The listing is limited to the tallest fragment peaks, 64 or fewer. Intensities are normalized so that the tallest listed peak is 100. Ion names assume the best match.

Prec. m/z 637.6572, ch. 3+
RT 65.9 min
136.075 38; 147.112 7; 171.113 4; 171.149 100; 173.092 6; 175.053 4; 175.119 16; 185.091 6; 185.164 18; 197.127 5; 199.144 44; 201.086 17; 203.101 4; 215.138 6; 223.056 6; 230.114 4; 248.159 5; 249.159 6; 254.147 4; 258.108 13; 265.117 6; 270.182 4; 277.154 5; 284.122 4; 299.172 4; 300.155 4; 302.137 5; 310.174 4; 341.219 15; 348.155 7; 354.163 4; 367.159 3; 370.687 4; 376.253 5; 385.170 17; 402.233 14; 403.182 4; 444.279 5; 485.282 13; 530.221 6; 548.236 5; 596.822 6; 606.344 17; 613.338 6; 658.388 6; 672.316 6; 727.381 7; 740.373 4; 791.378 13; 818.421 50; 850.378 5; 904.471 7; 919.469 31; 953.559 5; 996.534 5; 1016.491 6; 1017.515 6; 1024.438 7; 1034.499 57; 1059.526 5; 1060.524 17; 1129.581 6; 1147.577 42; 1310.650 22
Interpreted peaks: {"immonium Y": 136.075, "y1": 147.112, "int. VA": 171.113, "a2": 171.149, "int. AE-CO": 173.092, "int. TT-H2O": 185.091, "b2": 199.144, "int. AE": 201.086, "int. TT": 203.101, "int. YI-CO": 249.159, "int. TY": 265.117, "b3": 270.182, "int. YI": 277.154, "int. VAE": 300.155, "y3": 376.253, "int. AETT": 403.182, "y5": 606.344, "int. PDTETK": 672.316, "y7": 818.421, "y8": 919.469, "y9-H2O": 1016.491, "y9": 1034.499, "y10-H2O": 1129.581, "y10": 1147.577, "y11": 1310.650}
Possible peptides:
- VVAETTYIDTPDTETKK, probability 0.99
Modifications: none | Formula: C83H135N19O32 | Precursor mass error: -1.2 ppm | Bond coverage: 10 of 16 | Species: Saccharomyces cerevisiae | Observed mass: 1909.950 Da

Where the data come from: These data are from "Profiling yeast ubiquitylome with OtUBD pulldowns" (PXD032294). Taxon: Saccharomyces cerevisiae. Sample conditions: material: whole cell lysate, affinity pulldown eluate; medium: YPD; time: mid-exponential phase. The proteins had been digested by trypsin. Acquired on Q Exactive.